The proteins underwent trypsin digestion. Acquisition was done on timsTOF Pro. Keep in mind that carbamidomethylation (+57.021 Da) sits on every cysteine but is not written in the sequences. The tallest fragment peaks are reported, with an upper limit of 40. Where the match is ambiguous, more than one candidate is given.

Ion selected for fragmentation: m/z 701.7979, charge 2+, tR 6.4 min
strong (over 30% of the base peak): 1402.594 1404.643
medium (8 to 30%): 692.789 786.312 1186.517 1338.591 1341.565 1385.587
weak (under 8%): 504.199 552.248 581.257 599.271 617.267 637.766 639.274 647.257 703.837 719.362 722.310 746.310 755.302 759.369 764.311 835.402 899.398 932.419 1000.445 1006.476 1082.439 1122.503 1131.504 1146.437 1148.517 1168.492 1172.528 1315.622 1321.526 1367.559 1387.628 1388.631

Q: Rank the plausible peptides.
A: SEGETIM(+15.99)SSNM(+15.99)GK
P(correct): 99%

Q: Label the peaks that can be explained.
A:
* 504.199 = b5
* 552.248 = y5
* 599.271 = b6-H2O
* 617.267 = b6
* 639.274 = y6
* 692.789 = precursor-H2O^2
* 722.310 = y7-CH4SO
* 746.310 = b7-H2O
* 764.311 = b7
* 786.312 = y7
* 835.402 = y8-CH4SO
* 899.398 = y8
* 1000.445 = y9
* 1168.492 = y11-H2O
* 1186.517 = y11